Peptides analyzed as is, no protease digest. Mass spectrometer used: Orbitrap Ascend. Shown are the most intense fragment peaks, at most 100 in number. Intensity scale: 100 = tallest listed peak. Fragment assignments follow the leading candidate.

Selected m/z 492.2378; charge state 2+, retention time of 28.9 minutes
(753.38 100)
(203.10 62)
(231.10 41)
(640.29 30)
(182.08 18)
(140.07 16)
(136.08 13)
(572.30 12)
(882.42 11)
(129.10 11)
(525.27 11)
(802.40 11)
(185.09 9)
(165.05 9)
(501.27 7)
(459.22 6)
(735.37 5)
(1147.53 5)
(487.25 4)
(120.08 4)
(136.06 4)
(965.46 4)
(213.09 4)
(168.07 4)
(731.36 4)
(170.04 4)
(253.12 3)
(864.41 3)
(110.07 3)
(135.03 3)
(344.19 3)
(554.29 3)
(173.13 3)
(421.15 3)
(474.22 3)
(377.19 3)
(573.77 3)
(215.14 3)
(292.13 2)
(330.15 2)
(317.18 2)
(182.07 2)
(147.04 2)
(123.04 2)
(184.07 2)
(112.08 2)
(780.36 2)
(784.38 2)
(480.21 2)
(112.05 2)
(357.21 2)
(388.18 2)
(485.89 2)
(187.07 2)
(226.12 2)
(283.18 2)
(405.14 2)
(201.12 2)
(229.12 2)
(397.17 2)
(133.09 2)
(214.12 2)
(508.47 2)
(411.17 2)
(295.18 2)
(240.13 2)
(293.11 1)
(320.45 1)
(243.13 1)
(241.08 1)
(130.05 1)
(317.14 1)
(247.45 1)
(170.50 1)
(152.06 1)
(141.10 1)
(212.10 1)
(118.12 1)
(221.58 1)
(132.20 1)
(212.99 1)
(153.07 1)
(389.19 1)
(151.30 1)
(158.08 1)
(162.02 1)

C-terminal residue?
Y (tyrosine).

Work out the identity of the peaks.
136.08	Imm-Y
182.08	y1
201.12	int ID-CO
203.10	a2
213.09	b2-H2O
215.14	int EI-CO
229.12	int ID
231.10	b2
243.13	int EI
253.12	y2
344.19	int KGSA
357.21	int IDK
377.19	y7^2
388.18	int DKGS
397.17	y4
525.27	y5
640.29	y6
731.36	b7
735.37	y7-H2O
753.38	y7
784.38	b8-H2O
802.40	b8
864.41	y8-H2O
882.42	y8

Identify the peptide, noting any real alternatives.
TEIDKGSAY [99%]

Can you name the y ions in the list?
y1, y2, y4, y5, y6, y7 and y8.